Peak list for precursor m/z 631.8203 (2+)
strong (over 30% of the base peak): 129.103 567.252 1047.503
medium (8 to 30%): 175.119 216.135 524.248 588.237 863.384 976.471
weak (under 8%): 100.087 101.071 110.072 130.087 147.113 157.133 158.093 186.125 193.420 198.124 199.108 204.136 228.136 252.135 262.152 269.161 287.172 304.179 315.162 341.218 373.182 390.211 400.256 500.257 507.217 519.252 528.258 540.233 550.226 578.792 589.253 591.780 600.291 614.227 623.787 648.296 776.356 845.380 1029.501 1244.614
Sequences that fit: {"SKALSQEEQSR": 0.99}
Elemental formula: C50H87N17O21; Calculated monoisotopic mass: 1261.6262 Da; Bonds covered: 9 of 10; Observed mass: 1261.626 Da; Order not fixed by the main ion series: S1-K2
Explained peaks: 1047.503 = y9 | 863.384 = y7 | 976.471 = y8 | 216.135 = b2 | 175.119 = y1 | 287.172 = b3 | 269.161 = b3-18 | 776.356 = y6 | 519.252 = y4 | 400.256 = b4 | 390.211 = y3 | 199.108 = b2-17 | 198.124 = b2-18 | 648.296 = y5 | 373.182 = y3-17 | 158.093 = y1-17 | 101.071 = imm(Q) | 845.380 = y7-18 | 262.152 = y2 | 1029.501 = y9-18

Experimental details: Species in the dataset: Chlamydomonas reinhardtii and Saccharomyces cerevisiae. Recorded for this sample: material: cell lysate; medium: full medium with 2% glucose; extract: GFP-Trap co-immunoprecipitation, on-bead tryptic digest. The digestion used trypsin. Spectra from Q Exactive HF. Peaks come from MaxQuant's processed lists, in which most multiply charged fragments are given as 1+.